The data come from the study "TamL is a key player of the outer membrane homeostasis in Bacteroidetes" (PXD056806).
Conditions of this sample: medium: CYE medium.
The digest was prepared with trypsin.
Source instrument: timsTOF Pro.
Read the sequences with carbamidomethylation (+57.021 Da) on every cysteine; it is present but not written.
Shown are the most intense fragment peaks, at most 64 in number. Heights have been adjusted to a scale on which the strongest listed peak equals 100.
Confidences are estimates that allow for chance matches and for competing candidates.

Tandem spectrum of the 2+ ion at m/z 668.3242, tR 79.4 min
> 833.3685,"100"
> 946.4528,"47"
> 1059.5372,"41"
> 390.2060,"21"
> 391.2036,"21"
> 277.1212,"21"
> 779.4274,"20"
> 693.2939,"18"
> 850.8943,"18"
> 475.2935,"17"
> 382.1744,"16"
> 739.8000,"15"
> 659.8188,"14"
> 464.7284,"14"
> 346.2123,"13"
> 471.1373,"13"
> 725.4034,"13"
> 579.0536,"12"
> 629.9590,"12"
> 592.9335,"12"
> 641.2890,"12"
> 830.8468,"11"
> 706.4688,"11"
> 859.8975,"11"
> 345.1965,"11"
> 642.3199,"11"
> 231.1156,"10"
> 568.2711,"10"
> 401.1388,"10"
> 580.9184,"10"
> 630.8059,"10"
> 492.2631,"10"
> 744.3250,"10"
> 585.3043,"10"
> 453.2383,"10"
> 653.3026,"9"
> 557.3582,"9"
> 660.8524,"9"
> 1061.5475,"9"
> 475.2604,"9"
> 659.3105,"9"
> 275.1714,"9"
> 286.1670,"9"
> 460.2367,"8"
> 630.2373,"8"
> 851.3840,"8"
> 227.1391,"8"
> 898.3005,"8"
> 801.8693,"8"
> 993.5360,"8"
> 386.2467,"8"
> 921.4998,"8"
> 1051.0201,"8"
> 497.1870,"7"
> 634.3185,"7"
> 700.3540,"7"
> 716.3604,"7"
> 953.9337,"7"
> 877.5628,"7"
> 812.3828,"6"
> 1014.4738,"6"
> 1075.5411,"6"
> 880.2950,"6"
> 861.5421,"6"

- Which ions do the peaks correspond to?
  - 275.1714: y3
- 346.2123: y4
- 475.2604: y5
- 833.3685: y8
- 946.4528: y9
- 1059.5372: y10
- 277.1212: b2
- 390.2060: b3
- 464.7284: y9-18^2+
- 659.8188: p-17^2+

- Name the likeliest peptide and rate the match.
  FELIDENEAAGK - 99%

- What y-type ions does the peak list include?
  y3, y4, y5, y8, y9 and y10.